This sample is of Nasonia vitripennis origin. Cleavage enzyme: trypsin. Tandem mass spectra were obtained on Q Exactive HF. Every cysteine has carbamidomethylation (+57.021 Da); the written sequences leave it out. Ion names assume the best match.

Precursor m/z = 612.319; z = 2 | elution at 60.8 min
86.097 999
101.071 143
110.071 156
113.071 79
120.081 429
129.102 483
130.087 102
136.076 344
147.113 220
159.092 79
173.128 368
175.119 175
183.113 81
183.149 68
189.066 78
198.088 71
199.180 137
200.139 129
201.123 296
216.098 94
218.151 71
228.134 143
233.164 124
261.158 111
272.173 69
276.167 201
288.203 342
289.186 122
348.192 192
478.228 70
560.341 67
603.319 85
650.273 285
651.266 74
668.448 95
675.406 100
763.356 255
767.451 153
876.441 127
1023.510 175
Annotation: 175.119 (y1 +R) | 276.167 (y2 +T) | 478.228 (y4 +SD) | 650.273 (y6 +GD) | 763.356 (y7 +I) | 876.441 (y8 +L) | 1023.510 (y9 +F) | 201.123 (b2 +TV) | 348.192 (b3 +F) | 183.113 (b2-H2O) | 173.128 (a2) | 233.164 (internal FL-CO) | 261.158 (internal FL) | 86.097 (Imm-L/I) | 120.081 (Imm-F)
Possible peptides: {"TVFLIGDSDTR": "99%"}
Modifications: none
Monoisotopic mass: 1222.6194 Da
Matched intensity: 53%
Bond coverage: 7 of 10
Source protein: Chromatin-remodeling complex ATPase chain Iswi (A0A7M7T655)
Residues: 223-233
Order not fixed by the main ion series: T1-V2, G6-D7, S8-D9